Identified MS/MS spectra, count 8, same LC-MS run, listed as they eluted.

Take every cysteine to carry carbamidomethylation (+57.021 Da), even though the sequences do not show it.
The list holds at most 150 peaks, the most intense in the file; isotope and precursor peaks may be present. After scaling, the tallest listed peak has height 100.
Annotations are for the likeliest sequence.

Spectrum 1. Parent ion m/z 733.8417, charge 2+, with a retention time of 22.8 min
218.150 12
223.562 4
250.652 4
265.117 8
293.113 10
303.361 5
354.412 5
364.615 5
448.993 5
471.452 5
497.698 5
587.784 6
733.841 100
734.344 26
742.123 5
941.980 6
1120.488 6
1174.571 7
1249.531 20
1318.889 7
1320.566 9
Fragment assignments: parent++ at 733.841; parent++ isotope at 734.344; b(11)+ at 1249.531; y(2)+ at 218.150; b(2)+ at 293.113; b(12)+ at 1320.566; a(2)+ at 265.117; y(11)+ at 1174.571; y(11)++ at 587.784; b(10)+ at 1120.488
Candidates:
#1 YEEEAARAEAEAK | 0.90

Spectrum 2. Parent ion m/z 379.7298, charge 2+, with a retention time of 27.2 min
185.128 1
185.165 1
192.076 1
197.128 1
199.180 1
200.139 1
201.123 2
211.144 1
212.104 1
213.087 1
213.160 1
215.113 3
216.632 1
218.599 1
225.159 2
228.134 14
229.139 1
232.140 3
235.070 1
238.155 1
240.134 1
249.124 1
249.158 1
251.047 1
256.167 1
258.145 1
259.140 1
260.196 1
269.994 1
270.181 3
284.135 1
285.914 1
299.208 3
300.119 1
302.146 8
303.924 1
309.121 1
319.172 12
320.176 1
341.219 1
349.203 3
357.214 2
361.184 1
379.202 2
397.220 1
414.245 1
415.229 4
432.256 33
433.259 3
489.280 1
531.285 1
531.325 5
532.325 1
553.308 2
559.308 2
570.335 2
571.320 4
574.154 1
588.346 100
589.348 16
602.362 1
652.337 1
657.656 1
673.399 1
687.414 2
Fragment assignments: y(6)+ at 588.346; y(4)+ at 432.256; y(6)+ isotope at 589.348; b(3)+ at 228.134; y(3)+ at 319.172; y(3)-NH3+ at 302.146; y(5)+ at 531.325; y(4)-NH3+ at 415.229; y(6)-NH3+ at 571.320; y(2)+ at 232.140; y(2)-NH3+ at 215.113; internal GVL at 270.181; y(4)+ isotope at 433.259; y(6)-H2O+ at 570.335; internal LS at 201.123; y(7)+ at 687.414; internal GVLS at 357.214; internal VL-CO at 185.165; y(3)+ isotope at 320.176; internal LSG at 258.145; y(4)-H2O+ at 414.245; y(5)+ isotope at 532.325; internal VGV at 256.167; internal LSG-H2O at 240.134; y(4)++ at 216.632; internal VL at 213.160; a(3)+ at 200.139; b(3)+ isotope at 229.139
Candidates:
#1 AVGVLSGR | 0.99

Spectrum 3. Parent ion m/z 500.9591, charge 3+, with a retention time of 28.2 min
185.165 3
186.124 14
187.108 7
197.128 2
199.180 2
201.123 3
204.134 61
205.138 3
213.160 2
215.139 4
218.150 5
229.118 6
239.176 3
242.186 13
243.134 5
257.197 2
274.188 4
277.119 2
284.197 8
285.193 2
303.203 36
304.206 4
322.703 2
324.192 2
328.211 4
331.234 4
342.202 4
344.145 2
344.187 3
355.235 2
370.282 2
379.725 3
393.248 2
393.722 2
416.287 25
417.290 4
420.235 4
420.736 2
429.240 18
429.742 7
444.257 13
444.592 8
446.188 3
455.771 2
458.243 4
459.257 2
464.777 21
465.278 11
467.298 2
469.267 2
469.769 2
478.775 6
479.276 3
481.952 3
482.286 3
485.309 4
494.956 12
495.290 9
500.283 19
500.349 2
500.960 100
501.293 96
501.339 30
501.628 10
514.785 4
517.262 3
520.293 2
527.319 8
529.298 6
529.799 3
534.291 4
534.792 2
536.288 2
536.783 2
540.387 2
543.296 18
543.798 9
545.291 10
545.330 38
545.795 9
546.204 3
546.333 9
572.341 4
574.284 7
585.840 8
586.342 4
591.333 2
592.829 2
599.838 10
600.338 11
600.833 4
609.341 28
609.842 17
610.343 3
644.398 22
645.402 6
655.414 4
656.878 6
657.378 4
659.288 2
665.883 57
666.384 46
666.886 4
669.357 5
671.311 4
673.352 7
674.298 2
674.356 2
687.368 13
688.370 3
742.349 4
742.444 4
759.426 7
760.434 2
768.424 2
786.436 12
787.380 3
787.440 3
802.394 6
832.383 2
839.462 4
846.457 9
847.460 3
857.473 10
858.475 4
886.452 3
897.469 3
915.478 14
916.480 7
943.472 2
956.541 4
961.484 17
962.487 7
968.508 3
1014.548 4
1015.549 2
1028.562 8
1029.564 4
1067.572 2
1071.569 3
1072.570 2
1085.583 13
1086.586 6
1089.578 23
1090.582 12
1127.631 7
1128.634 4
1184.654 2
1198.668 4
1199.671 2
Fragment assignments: parent+++ at 500.960; parent+++ isotope at 501.293; y(2)+ at 204.134; y(12)++ at 665.883; y(12)++ isotope at 666.384; y(5)+ at 545.330; y(3)+ at 303.203; y(11)++ at 609.341; y(4)+ at 416.287; y(10)+ at 1089.578; y(6)+ at 644.398; b(10)++ at 543.296; b(8)++ at 429.240; y(11)++ isotope at 609.842; y(9)+ at 961.484; y(2)-H2O+ at 186.124; internal LK at 242.186; y(12)+++ at 444.257; b(10)+ at 1085.583; y(10)+ isotope at 1090.582; parent-H2O+++ at 494.956; y(11)-H2O++ at 600.338; b(8)+ at 857.473; y(10)++ at 545.291; b(11)++ at 599.838; parent+++ 2nd isotope at 501.628; y(5)+ isotope at 546.333; y(8)+ at 846.457; b(10)++ isotope at 543.798; y(10)++ isotope at 545.795; parent-H2O+++ isotope at 495.290; y(5)-H2O+ at 527.319; y(12)+++ isotope at 444.592; b(3)+ at 284.197; y(7)+ at 759.426; y(2)-NH3+ at 187.108; b(8)++ isotope at 429.742; y(9)+ isotope at 962.487; b(10)+ isotope at 1086.586; y(12)-H2O++ at 656.878; y(6)+ isotope at 645.402; b(9)++ at 478.775; internal VE at 229.118; internal EI at 243.134; y(12)-H2O++ isotope at 657.378; internal EI-CO at 215.139; b(9)+ at 956.541; y(4)+ isotope at 417.290; b(6)+ at 655.414; b(8)+ isotope at 858.475; y(3)+ isotope at 304.206; internal LKKD at 485.309; b(6)++ at 328.211; b(7)+ at 742.444; internal VEI at 342.202; b(11)+ at 1198.668; b(10)-H2O++ at 534.291; y(12)++ 2nd isotope at 666.886; b(8)-H2O+ at 839.462; b(8)-H2O++ at 420.235; y(10)-H2O+ at 1071.569; b(9)++ isotope at 479.276; y(8)+ isotope at 847.460; y(13)+++ isotope at 482.286; y(2)+ isotope at 205.138; internal KDSD at 446.188; internal IV-CO at 185.165; y(13)+++ at 481.952; y(11)++ 2nd isotope at 610.343; internal VE-CO at 201.123; internal DVE at 344.145; internal KK at 257.197; y(9)-H2O+ at 943.472; b(11)+ isotope at 1199.671; y(10)-NH3++ at 536.783; y(7)+ isotope at 760.434; b(8)-H2O++ isotope at 420.736; b(10)-H2O+ at 1067.572; b(10)-H2O++ isotope at 534.792; internal LKK at 370.282; internal KKDS at 459.257; internal VEI-H2O at 324.192; y(10)-H2O+ isotope at 1072.570; internal IV at 213.160; y(6)++ at 322.703; y(10)-H2O++ at 536.288; b(5)+ at 540.387; y(3)-H2O+ at 285.193
Candidates:
#1 GILKKDSDVEIVGK | 0.99

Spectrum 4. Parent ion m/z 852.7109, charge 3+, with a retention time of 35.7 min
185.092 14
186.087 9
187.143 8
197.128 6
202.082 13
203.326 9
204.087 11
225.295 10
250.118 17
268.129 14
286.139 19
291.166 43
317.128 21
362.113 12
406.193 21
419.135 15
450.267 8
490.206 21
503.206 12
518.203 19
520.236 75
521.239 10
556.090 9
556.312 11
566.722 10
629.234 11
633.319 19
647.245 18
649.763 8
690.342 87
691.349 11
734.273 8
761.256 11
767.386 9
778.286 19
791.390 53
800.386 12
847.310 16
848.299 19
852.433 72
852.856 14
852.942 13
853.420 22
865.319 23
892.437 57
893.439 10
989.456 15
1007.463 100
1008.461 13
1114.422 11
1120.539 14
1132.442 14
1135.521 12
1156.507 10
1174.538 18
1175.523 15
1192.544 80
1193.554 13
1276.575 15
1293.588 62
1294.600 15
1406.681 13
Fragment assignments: y(10)+ at 1007.463; y(7)+ at 690.342; y(12)+ at 1192.544; y(5)+ at 520.236; y(13)+ at 1293.588; y(9)+ at 892.437; y(8)+ at 791.390; y(3)+ at 291.166; b(8)+ at 865.319; y(4)+ at 406.193; internal CGV at 317.128; a(5)+ at 490.206; internal GVE at 286.139; y(6)+ at 633.319; b(7)+ at 778.286; b(5)+ at 518.203; b(8)-NH3+ at 848.299; y(12)-H2O+ at 1174.538; b(6)+ at 647.245; b(8)-H2O+ at 847.310; b(4)+ at 419.135; y(12)-NH3+ at 1175.523; y(13)-NH3+ at 1276.575; y(10)-H2O+ at 989.456; y(13)+ isotope at 1294.600; b(11)-H2O+ at 1132.442; internal GVE-H2O at 268.129; internal SP at 185.092; b(2)+ at 202.082; y(14)+ at 1406.681; y(12)+ isotope at 1193.554; y(10)+ isotope at 1008.461; b(3)+ at 362.113; y(11)+ at 1135.521; y(5)-NH3+ at 503.206; b(6)-H2O+ at 629.234; b(7)-NH3+ at 761.256; y(7)+ isotope at 691.349; y(5)+ isotope at 521.239; y(9)+ isotope at 893.439; internal GQ at 186.087
Candidates:
#1 NSCGVEMSPSTLTGQDTTGINDGSK | 0.99

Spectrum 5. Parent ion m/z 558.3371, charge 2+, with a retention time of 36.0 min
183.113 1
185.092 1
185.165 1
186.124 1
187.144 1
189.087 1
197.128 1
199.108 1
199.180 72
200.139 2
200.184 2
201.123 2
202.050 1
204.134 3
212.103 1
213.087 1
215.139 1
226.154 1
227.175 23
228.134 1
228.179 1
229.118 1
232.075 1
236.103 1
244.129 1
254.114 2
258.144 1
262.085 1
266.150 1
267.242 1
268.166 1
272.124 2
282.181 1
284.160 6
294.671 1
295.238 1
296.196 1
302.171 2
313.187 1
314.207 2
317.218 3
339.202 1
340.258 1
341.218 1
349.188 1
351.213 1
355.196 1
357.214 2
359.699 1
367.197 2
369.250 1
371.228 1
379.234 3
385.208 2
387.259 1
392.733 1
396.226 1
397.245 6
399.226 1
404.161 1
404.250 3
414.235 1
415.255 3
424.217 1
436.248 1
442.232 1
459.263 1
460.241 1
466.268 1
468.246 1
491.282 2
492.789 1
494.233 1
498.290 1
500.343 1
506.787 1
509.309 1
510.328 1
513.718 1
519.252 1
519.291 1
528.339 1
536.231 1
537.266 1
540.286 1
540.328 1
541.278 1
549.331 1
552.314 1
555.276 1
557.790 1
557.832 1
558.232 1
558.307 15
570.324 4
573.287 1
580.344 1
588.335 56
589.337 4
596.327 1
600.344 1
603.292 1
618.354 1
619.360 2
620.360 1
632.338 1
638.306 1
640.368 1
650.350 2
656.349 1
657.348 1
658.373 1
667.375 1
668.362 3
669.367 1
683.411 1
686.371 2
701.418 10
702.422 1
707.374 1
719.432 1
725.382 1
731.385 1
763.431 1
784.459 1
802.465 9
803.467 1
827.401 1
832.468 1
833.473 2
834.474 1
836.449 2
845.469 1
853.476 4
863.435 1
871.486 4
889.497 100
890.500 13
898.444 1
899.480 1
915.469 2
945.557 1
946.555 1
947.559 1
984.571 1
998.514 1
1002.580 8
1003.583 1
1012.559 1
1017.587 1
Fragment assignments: y(9)+ at 889.497; a(2)+ at 199.180; y(6)+ at 588.335; b(2)+ at 227.175; y(9)+ isotope at 890.500; y(7)+ at 701.418; y(8)+ at 802.465; y(10)+ at 1002.580; b(4)-H2O+ at 397.245; internal IST-H2O at 284.160; y(9)-H2O+ at 871.486; y(6)+ isotope at 589.337; y(6)-H2O+ at 570.324; y(4)+ at 404.250; y(2)+ at 204.134; y(3)+ at 317.218; b(4)+ at 415.255; internal IS at 201.123; internal LPSS at 385.208; b(3)+ at 314.207; internal PSS at 272.124; y(5)+ at 491.282; a(2)+ isotope at 200.184; internal PSS-H2O at 254.114; internal IST at 302.171; y(7)+ isotope at 702.422; internal PSSLG at 442.232; y(10)+ isotope at 1003.583; y(6)++ at 294.671; internal PS at 185.092; y(10)-H2O++ at 492.789; b(3)-H2O+ at 296.196; internal TL-H2O at 197.128; y(8)+ isotope at 803.467; y(2)-H2O+ at 186.124; a(5)+ at 500.343; internal TL at 215.139; parent-H2O++ at 549.331; internal ST at 189.087; b(5)-H2O+ at 510.328; y(10)-H2O+ at 984.571; internal IS-H2O at 183.113; a(4)+ at 387.259; internal TL-CO at 187.144; y(8)-H2O+ at 784.459; y(8)-H2O++ at 392.733; y(7)++ at 351.213; y(9)-H2O++ at 436.248; b(5)+ at 528.339; internal SLG at 258.144; y(7)-H2O+ at 683.411; b(2)+ isotope at 228.179; internal STLP at 399.226
Candidates:
#1 IISTLPSSLGK | 0.99

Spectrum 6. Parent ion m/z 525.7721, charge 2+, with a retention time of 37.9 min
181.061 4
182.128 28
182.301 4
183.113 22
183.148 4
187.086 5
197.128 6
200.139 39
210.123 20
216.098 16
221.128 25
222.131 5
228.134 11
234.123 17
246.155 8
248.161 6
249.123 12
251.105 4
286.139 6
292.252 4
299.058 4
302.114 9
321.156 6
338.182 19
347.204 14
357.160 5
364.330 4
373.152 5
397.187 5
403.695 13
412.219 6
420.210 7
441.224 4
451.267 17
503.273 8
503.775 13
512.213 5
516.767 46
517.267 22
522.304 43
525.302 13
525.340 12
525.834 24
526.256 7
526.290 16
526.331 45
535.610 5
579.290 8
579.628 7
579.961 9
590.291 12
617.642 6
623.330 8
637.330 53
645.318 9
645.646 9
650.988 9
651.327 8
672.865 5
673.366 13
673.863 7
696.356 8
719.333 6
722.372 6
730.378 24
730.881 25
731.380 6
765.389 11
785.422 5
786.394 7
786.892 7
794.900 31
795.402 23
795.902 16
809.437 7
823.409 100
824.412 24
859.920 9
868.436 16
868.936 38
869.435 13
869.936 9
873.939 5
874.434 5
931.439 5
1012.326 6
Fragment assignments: y(6)+ at 823.409; y(5)+ at 637.330; parent-H2O++ at 516.767; y(4)+ at 522.304; a(2)+ at 200.139; y(6)+ isotope at 824.412; parent-H2O++ isotope at 517.267; b(2)-H2O+ at 210.123; y(2)+ at 338.182; y(3)+ at 451.267; y(6)-NH3++ at 403.695; b(2)+ at 228.134; y(2)-NH3+ at 321.156; b(3)-NH3+ at 397.187; internal WDA at 373.152; b(4)-NH3+ at 512.213
Candidates:
#1 QVWDAIYR | 0.99

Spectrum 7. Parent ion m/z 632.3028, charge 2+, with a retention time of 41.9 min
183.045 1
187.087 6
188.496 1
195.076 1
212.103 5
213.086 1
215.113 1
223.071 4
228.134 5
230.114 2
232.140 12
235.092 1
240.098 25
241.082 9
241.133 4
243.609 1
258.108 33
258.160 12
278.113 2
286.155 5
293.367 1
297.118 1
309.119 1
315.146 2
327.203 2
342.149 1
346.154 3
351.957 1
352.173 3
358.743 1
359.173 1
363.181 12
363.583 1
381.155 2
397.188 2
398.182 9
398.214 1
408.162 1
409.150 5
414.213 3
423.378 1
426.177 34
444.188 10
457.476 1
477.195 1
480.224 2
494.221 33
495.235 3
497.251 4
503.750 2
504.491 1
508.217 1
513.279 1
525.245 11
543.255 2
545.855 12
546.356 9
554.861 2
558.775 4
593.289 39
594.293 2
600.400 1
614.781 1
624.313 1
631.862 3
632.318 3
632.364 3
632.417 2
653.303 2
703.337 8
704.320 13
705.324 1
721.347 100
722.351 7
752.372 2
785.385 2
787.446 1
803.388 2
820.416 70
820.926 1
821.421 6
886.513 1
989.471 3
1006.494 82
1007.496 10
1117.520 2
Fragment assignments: y(6)+ at 721.347; y(8)+ at 1006.494; y(7)+ at 820.416; y(5)+ at 593.289; b(3)-H2O+ at 426.177; b(2)+ at 258.108; y(4)+ at 494.221; b(2)-H2O+ at 240.098; y(6)-NH3+ at 704.320; internal WV-CO at 258.160; y(3)+ at 363.181; y(2)+ at 232.140; b(4)-H2O+ at 525.245; y(8)+ isotope at 1007.496; b(3)+ at 444.188; b(2)-NH3+ at 241.082; y(6)+ isotope at 722.351; y(7)+ isotope at 821.421; internal WV at 286.155; internal VQ at 228.134; internal QWV at 414.213; y(8)-NH3++ at 495.235; y(3)-NH3+ at 346.154; y(8)-NH3+ at 989.471; b(6)-H2O+ at 752.372; y(9)-NH3+ at 1117.520; b(5)-H2O+ at 653.303; a(2)+ at 230.114; internal VQV at 327.203; y(7)-NH3+ at 803.388; b(4)+ at 543.255; y(5)+ isotope at 594.293; internal QW at 315.146; y(8)++ at 503.750; y(4)-NH3+ at 477.195; y(2)-NH3+ at 215.113; internal WVQV at 513.279; y(6)-NH3+ isotope at 705.324; internal QVM at 359.173
Candidates:
#1 EQWVQVMMGR | 0.99

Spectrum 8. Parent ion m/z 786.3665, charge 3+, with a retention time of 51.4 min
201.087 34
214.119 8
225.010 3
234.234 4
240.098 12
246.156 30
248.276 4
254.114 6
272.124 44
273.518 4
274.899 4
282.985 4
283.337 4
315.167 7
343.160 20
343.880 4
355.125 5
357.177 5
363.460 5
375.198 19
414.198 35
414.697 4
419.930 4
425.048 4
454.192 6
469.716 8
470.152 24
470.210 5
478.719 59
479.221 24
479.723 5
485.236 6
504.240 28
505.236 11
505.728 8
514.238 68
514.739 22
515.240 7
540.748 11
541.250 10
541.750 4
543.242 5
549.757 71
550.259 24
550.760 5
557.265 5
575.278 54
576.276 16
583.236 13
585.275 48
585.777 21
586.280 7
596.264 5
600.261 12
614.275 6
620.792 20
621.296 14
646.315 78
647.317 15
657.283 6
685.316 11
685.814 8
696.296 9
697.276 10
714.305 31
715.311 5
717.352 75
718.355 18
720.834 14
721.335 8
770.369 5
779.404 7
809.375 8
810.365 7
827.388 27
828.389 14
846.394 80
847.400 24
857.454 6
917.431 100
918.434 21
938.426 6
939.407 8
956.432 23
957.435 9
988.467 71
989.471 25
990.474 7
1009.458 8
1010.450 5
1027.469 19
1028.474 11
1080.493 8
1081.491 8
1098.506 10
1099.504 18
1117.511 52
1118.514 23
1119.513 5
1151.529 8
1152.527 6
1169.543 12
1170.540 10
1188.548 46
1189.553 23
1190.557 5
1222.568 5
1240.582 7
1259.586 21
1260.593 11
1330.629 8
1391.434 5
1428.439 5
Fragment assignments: y(9)+ at 917.431; y(8)+ at 846.394; y(6)+ at 646.315; y(7)+ at 717.352; y(10)+ at 988.467; y(5)+ at 575.278; y(11)+ at 1117.511; y(12)+ at 1188.548; internal EAA at 272.124; internal EA at 201.087; b(7)+ at 714.305; y(2)+ at 246.156; y(4)+ at 504.240; b(8)+ at 827.388; y(10)+ isotope at 989.471; y(8)+ isotope at 847.400; b(4)-NH3+ at 470.152; y(12)+ isotope at 1189.553; b(9)+ at 956.432; y(11)+ isotope at 1118.514; y(9)+ isotope at 918.434; y(13)+ at 1259.586; internal DLGG at 343.160; b(10)+ at 1027.469; y(3)+ at 375.198; y(7)+ isotope at 718.355; y(11)-H2O+ at 1099.504; y(6)+ isotope at 647.317; b(8)+ isotope at 828.389; b(5)-NH3+ at 583.236; b(12)+ at 1169.543; b(2)-NH3+ at 240.098; b(5)+ at 600.261; y(13)+ isotope at 1260.593; b(10)+ isotope at 1028.474; b(11)+ at 1098.506; b(7)-NH3+ at 697.276; b(12)+ isotope at 1170.540; b(9)+ isotope at 957.435; b(7)-H2O+ at 696.296; b(10)-H2O+ at 1009.458; y(14)+ at 1330.629; b(9)-NH3+ at 939.407; b(11)-H2O+ at 1080.493; b(8)-H2O+ at 809.375; internal AAA at 214.119; b(12)-H2O+ at 1151.529; b(11)-H2O+ isotope at 1081.491; b(8)-NH3+ at 810.365; y(10)+ 2nd isotope at 990.474; b(13)+ at 1240.582; b(6)+ at 657.283; b(12)-H2O+ isotope at 1152.527; b(9)-H2O+ at 938.426; internal EAA-H2O at 254.114; b(13)-H2O+ at 1222.568; b(7)+ isotope at 715.311; y(5)-H2O+ at 557.265; y(11)+ 2nd isotope at 1119.513; b(3)-NH3+ at 355.125; y(12)+ 2nd isotope at 1190.557; internal GGLE at 357.177
Candidates:
#1 QQDDLGGLEAAAAEAAEAAAEEAR | 0.99

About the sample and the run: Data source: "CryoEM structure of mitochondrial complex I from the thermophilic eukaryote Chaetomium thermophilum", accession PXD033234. Species of origin: Thermochaetoides thermophila. Mitochondrial complex I was purified from the thermophilic fungus Chaetomium thermophilum for a cryo-EM structure study. A single proteomic run checks the protein composition of the purified complex. Sample details: material: purified mitochondrial complex I. Enzyme: trypsin. Data were collected with HCD fragmentation on Orbitrap Fusion Lumos.